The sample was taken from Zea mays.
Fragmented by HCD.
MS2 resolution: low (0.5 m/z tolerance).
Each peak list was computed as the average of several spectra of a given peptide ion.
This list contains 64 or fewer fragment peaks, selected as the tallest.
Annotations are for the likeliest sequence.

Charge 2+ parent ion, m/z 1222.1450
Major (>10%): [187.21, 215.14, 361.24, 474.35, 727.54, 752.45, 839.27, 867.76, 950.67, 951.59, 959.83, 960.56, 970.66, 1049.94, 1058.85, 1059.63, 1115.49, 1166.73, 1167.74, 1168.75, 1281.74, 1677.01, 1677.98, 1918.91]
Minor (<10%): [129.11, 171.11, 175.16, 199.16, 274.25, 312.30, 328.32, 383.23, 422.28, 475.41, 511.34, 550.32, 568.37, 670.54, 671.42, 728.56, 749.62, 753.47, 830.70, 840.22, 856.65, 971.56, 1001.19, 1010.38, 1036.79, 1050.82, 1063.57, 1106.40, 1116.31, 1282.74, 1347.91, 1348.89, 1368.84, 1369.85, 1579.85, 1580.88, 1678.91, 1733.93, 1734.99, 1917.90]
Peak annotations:
y1 +R: 175.16
y2 +V: 274.25
y3 +S: 361.24
y4 +L: 474.35
y6 +PV: 670.54
y7 +G: 727.54
y8 +E: 856.65
y9 +N: 970.66
y11 +PV: 1166.73
y12 +D: 1281.74
y13 +S: 1368.84
y15 +PN: 1579.85
y16 +P: 1677.01
y16^2: 839.27
y17 +G: 1733.93
y17^2: 867.76
y19 +PS: 1917.90
y19^2: 959.83
y21^2 +PT: 1058.85
y22^2 +L: 1115.49
b2 +TI: 215.14
b3 +L: 328.32
y19-H2O^2: 950.67
y20-H2O^2: 1001.19
b8-H2O: 749.62
a2: 187.21
y4 isotope: 475.41
y6 isotope: 671.42
y7 isotope: 728.56
y9 isotope: 971.56
y11 isotope: 1167.74
y12 isotope: 1282.74
y13 isotope: 1369.85
y15 isotope: 1580.88
y16 isotope: 1677.98
y17 isotope: 1734.99
y19 isotope: 1918.91
Proposed peptide: TILPTPSGPPNSDPVNEGPVLSVR, 0.99
Calculated monoisotopic mass: 2442.2755 Da; Share of listed intensity explained: 77%